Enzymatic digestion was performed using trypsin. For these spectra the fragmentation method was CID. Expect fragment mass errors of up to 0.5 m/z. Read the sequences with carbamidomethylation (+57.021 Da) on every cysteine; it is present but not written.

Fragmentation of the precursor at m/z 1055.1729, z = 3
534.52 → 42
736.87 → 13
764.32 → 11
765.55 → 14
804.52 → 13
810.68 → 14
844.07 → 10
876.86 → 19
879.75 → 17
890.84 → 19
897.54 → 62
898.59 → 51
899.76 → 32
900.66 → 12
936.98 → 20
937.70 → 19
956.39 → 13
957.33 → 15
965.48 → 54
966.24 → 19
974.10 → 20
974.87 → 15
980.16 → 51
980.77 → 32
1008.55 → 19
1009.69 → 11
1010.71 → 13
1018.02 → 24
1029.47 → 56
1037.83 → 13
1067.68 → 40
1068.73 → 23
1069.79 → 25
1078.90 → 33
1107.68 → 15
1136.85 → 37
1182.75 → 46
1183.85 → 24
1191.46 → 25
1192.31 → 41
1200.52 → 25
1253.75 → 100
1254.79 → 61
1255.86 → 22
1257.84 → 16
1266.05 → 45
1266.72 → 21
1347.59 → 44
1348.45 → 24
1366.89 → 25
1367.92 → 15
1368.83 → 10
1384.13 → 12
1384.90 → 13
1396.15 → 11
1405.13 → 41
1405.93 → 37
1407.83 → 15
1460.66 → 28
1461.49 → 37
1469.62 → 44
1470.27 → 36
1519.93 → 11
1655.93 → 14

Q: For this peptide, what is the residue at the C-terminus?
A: Lysine [K].

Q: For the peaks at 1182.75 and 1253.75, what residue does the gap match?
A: The residue matching the gap of 71.00 is alanine (A), residue mass 71.04.

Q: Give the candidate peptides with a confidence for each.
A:
1) LIEDYMQDVKGDENFIADGLSFEQMKK (0.99)

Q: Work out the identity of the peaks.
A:
mz,ion
897.54,y7
1010.71,y8 +L
1067.68,y9 +G
1182.75,y10 +D
1253.75,y11 +A
1366.89,y12 +I
1029.47,y18(2+)
1078.90,y19(2+) +V
1200.52,y21(2+) +QD
1266.05,y22(2+) +M
1347.59,y23(2+) +Y
1405.13,y24(2+) +D
1469.62,y25(2+) +E
980.16,y25(3+)
765.55,b6
1008.55,b8 +QD
1107.68,b9 +V
1407.83,b12 +KGD
1069.79,y19-H2O(2+)
534.52,y4 or y9(2+)
956.39,b16(2+) or y17-H2O(2+)
1009.69,b8 iso1
1068.73,y9 iso1
1183.85,y10 iso1
1254.79,y11 iso1
1367.92,y12 iso1

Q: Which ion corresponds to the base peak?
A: m/z 1253.75 = y11; the last 11 residues (ADGLSFEQMKK), charge 1+.

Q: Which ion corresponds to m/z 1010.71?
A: The m/z 1010.71 peak is y8, meaning the last 8 residues (LSFEQMKK), charge 1+.

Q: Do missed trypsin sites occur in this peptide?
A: Missed sites: 2, after K10 and K26.

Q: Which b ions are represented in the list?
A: b6, b8, b9 and b12.